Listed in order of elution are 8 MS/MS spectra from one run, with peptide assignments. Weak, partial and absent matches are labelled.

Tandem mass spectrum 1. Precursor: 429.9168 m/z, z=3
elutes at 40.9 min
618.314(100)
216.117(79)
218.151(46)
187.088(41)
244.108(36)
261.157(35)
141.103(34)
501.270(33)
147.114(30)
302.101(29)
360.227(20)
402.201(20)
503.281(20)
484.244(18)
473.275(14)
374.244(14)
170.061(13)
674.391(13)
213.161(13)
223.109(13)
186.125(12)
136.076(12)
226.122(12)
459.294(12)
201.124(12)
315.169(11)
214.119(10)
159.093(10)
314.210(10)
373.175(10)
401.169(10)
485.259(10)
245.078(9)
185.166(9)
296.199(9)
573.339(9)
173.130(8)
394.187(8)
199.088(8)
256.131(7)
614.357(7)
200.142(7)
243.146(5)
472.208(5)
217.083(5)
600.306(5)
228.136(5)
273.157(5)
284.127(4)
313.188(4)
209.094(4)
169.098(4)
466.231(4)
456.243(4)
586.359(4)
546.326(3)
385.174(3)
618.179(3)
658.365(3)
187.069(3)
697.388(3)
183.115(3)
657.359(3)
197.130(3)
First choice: K[+57.0215]SEVITNVVNK, moderate; alternatively [+57.0215]-KSEVITNVVNK, very low
Same sequence; the site is what is uncertain.
Annotation, taking the likeliest candidate:
y_2: 261.157
b_4: 501.270
y_1: 147.114
y_3: 360.227
b_3: 402.201
b_4-NH3: 484.244
a_4: 473.275
y_6: 674.391
y_4: 459.294
TNV internal: 315.169
VIT internal: 314.210
VIT-H2O internal: 296.199
y_5: 573.339
b_2-NH3: 256.131
b_5: 614.357
y_2-H2O: 243.146
b_2: 273.157
NVV internal: 313.188
b_8-NH3++: 456.243
a_5: 586.359
b_3-NH3: 385.174
b_6-H2O: 697.388
y_6-NH3: 657.359

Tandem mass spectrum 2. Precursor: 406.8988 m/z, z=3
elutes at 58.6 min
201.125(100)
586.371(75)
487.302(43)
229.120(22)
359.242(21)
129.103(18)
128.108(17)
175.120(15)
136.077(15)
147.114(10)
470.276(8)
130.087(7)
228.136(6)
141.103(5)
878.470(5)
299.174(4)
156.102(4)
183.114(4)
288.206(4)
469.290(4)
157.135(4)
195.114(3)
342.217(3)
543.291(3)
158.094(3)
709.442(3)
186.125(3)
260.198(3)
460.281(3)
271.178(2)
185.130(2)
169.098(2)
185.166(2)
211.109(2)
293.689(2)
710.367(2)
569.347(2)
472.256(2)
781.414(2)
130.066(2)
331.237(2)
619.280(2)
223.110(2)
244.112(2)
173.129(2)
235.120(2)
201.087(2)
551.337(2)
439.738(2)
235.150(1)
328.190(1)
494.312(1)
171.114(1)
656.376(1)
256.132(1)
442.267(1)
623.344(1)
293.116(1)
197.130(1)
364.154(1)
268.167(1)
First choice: [+42.0106]-LGKPASYEAIK, moderate
Annotation:
y_1-H2O: 129.103
a_1: 128.108
immonium Y: 136.077
y_1: 147.114
y_1-NH3: 130.087
y_8: 878.470
b_1: 156.102
b_2-H2O: 195.114
y_2: 260.198
y_4: 460.281
a_2: 185.130
y_7: 781.414
y_3: 331.237
y_8++: 439.738
b_3++: 171.114
y_4-H2O: 442.267
y_5: 623.344

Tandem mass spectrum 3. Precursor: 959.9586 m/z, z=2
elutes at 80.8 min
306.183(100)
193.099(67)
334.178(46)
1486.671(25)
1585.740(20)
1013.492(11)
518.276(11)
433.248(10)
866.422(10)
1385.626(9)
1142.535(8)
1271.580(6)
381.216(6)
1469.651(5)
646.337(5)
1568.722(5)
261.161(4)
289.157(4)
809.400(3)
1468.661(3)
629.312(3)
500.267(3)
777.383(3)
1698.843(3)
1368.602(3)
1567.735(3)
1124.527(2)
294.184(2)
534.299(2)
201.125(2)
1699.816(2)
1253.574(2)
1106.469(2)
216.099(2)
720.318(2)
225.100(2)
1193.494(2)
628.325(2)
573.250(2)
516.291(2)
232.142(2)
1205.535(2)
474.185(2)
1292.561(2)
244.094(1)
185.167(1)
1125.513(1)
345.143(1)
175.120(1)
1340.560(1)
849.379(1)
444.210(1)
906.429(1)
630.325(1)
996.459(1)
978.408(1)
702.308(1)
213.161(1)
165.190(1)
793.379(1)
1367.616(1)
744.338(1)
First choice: [+57.0215]-YLVTNEEFGYQHSFK, moderate
Annotation:
a_2: 306.183
a_1: 193.099
b_2: 334.178
y_12: 1486.671
y_13: 1585.740
y_8: 1013.492
y_4: 518.276
b_3: 433.248
y_7: 866.422
y_11: 1385.626
y_9: 1142.535
y_10: 1271.580
y_3: 381.216
y_12-NH3: 1469.651
y_5: 646.337
y_13-NH3: 1568.722
y_6: 809.400
y_12-H2O: 1468.661
y_5-NH3: 629.312
y_4-H2O: 500.267
b_6: 777.383
y_11-NH3: 1368.602
y_13-H2O: 1567.735
y_9-H2O: 1124.527
y_2: 294.184
b_4: 534.299
VT internal: 201.125
y_10-H2O: 1253.574
TN internal: 216.099
HS internal: 225.100
y_5-H2O: 628.325
b_4-H2O: 516.291
TNEE internal: 474.185
NE internal: 244.094
LV-CO internal: 185.167
y_9-NH3: 1125.513
TNE internal: 345.143
VTNE internal: 444.210
b_7: 906.429
b_5-H2O: 630.325
y_8-NH3: 996.459
LV internal: 213.161
y_13++: 793.379
y_11-H2O: 1367.616

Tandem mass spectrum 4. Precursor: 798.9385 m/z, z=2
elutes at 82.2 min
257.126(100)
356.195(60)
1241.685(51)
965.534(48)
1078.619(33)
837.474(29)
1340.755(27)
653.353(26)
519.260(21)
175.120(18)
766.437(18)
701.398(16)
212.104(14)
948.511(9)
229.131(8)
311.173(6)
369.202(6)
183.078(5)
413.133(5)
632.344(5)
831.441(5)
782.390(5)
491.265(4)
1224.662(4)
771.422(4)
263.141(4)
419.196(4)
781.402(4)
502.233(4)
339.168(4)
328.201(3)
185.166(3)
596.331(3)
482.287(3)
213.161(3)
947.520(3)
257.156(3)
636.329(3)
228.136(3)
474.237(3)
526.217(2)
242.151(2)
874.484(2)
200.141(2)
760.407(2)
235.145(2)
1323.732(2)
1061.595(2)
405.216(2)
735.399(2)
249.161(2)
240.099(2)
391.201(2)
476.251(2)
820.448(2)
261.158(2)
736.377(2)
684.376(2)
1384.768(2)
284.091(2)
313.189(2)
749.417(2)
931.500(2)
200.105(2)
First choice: [+57.0215]-AQVYIQAIGNLGHR, moderate
Annotation:
b_2: 257.126
b_3: 356.195
y_11: 1241.685
y_9: 965.534
y_10: 1078.619
y_8: 837.474
y_12: 1340.755
y_6: 653.353
b_4: 519.260
y_1: 175.120
y_7: 766.437
y_9-NH3: 948.511
a_2: 229.131
y_3: 369.202
b_5: 632.344
b_7: 831.441
a_4: 491.265
y_11-NH3: 1224.662
VY internal: 263.141
b_4-NH3: 502.233
b_3-NH3: 339.168
a_3: 328.201
y_5: 596.331
y_4: 482.287
y_6-NH3: 636.329
QV internal: 228.136
IQ internal: 242.151
QV-CO internal: 200.141
b_6: 760.407
VY-CO internal: 235.145
y_12-NH3: 1323.732
y_10-NH3: 1061.595
YIQ internal: 405.216
b_2-NH3: 240.099
QVY internal: 391.201
YIQA internal: 476.251
y_8-NH3: 820.448
IQA internal: 313.189
y_7-NH3: 749.417
QA internal: 200.105

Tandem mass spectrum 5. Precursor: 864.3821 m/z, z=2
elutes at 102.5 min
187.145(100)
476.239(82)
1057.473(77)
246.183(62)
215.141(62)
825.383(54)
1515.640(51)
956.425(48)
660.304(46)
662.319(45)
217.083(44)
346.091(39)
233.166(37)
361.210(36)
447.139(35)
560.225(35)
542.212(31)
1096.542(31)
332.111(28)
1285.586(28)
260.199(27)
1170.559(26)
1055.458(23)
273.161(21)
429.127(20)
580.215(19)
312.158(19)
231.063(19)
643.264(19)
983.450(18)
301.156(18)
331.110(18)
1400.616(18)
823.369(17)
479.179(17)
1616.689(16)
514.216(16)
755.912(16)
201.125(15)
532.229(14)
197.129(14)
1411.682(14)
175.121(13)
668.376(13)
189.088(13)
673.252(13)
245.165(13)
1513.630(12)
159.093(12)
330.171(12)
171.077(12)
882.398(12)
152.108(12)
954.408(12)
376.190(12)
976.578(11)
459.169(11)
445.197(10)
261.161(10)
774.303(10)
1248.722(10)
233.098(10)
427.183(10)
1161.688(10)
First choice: ITDDDLT[-18.0106]M[+15.9949]YWDDVK, high
Mods: dehydration on T7 and oxidation on M8
Molecular formula: C76H110N16O28S
Theoretical neutral mass: 1726.7396 Da
Matched intensity: 46%
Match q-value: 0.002
Annotation:
a_2: 187.145
y_4: 476.239
y_2: 246.183
b_2: 215.141
y_6: 825.383
y_5: 662.319
DDD internal: 346.091
y_3: 361.210
TDDD internal: 447.139
b_5: 560.225
b_5-H2O: 542.212
TDD internal: 332.111
y_8: 1055.458
b_3-H2O: 312.158
a_5: 532.229
b_2-H2O: 197.129
y_12: 1513.630
immonium W: 159.093
b_3: 330.171
y_7-H2O: 954.408
b_4: 445.197
b_4-H2O: 427.183

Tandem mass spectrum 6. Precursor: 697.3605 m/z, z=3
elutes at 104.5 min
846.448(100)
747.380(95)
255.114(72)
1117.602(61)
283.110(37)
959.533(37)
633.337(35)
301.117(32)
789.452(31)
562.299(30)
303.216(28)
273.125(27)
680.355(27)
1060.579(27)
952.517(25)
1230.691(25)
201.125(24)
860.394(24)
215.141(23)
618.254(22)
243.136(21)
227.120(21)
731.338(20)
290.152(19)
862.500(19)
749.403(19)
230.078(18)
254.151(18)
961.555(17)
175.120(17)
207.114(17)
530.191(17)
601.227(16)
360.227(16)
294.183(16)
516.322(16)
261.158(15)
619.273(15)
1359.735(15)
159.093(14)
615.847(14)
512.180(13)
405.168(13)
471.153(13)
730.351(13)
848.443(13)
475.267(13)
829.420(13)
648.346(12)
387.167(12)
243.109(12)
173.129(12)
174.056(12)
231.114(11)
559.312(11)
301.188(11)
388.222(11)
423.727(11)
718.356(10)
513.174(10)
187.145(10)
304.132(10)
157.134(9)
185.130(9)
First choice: [+42.0106]-QFNDALELGTIVNASGDRK, high
Mods: acetylation on the N-terminus
Molecular formula: C89H144N26O32
Theoretical neutral mass: 2089.0440 Da
Matched intensity: 55%
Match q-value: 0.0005
Annotation:
y_8: 846.448
y_7: 747.380
y_11: 1117.602
y_9: 959.533
y_6: 633.337
b_2-NH3: 301.117
y_5: 562.299
y_2: 303.216
y_10: 1060.579
y_12: 1230.691
b_7: 860.394
TI internal: 215.141
b_5: 618.254
LE internal: 243.136
b_6: 731.338
a_2: 290.152
ND internal: 230.078
b_4-NH3: 530.191
b_5-NH3: 601.227
y_13: 1359.735
y_12++: 615.847
y_7-NH3: 730.351
y_4: 475.267
y_8-NH3: 829.420
y_11++: 559.312
y_8++: 423.727
TI-CO internal: 187.145
AL-CO internal: 157.134
AL internal: 185.130

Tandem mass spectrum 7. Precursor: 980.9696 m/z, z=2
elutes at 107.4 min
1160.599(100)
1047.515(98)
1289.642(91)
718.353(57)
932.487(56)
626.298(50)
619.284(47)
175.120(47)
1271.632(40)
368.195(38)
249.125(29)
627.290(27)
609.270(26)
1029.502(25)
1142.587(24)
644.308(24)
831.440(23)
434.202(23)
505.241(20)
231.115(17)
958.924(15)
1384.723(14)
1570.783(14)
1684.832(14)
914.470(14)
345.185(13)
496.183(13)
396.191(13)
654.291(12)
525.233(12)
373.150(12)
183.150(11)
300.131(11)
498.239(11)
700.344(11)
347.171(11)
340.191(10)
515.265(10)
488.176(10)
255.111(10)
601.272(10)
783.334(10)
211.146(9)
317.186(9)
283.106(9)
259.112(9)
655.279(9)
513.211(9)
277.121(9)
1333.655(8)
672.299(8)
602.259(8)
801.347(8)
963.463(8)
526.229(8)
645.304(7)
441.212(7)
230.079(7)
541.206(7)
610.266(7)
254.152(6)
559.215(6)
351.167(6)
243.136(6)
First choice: unidentified

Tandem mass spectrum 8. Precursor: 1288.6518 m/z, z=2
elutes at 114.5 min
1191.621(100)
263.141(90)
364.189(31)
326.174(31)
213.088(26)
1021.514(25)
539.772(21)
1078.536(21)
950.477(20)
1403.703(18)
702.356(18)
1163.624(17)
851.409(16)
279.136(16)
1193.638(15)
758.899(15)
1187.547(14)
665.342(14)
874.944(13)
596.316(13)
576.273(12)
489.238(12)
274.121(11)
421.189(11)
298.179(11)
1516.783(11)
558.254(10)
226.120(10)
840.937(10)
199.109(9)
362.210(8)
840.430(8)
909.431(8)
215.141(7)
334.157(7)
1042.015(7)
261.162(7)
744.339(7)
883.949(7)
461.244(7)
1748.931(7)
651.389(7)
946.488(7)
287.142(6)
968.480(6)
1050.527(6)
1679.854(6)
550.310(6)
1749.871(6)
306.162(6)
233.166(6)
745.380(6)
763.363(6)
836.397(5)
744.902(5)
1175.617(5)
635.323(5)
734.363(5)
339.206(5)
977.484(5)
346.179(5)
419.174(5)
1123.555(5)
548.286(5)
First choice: K[+57.0215]AVGHDGEVAGLPDIYSWFITPF, low; alternatively KAVGH[+57.0215]DGEVAGLPDIYSWFITPF, very low
Same sequence; the site is what is uncertain.
Annotation, taking the likeliest candidate:
b_12: 1191.621
y_2: 263.141
y_3: 364.189
LPD internal: 326.174
PD internal: 213.088
b_10: 1021.514
b_11++: 539.772
b_11: 1078.536
b_9: 950.477
b_14: 1403.703
b_14++: 702.356
a_12: 1163.624
b_8: 851.409
b_15++: 758.899
b_6: 665.342
b_17-H2O++: 874.944
b_12++: 596.316
PDIYS internal: 576.273
PDIY internal: 489.238
SW internal: 274.121
SWF internal: 421.189
b_15: 1516.783
b_16++ isotope: 840.937
TP internal: 199.109
FIT internal: 362.210
b_16++: 840.430
IT internal: 215.141
WF internal: 334.157
b_19-NH3++: 1042.015
FI internal: 261.162
b_17++: 883.949
b_18-NH3++: 968.480
b_19++: 1050.527
b_16: 1679.854
b_5: 550.310
b_17-NH3: 1749.871
WF-CO internal: 306.162
FI-CO internal: 233.166
b_3-NH3: 339.206
y_3-H2O: 346.179

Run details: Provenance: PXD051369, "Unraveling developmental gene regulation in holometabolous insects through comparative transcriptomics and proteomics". Derived from Bombyx mori. The sample: material: whole animal; time: egg, freshly laid (white); stage: egg. The protease used was trypsin. The fragmentation method was HCD, and the measurements were made on Orbitrap Exploris 480.